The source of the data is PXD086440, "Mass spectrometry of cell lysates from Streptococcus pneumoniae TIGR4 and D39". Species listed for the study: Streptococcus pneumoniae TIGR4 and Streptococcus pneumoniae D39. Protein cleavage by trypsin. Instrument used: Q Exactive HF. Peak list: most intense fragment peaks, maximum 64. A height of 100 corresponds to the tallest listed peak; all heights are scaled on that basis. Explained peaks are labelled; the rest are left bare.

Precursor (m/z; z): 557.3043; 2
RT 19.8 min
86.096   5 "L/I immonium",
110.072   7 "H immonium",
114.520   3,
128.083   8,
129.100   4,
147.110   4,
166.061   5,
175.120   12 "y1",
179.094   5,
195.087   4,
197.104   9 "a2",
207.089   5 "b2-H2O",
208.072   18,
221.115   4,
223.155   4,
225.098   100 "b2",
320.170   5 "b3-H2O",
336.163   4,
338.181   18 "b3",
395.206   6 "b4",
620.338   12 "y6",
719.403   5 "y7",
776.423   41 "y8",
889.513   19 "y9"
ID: SHIGVTATATR (0.99)
Calculated monoisotopic mass: 1112.5938 Da
Matched intensity: 79%
Protein: Aspartokinase (SPD_0377, A0A0H2ZN74)
Residues whose order the peaks leave open: S1-H2, T6-T10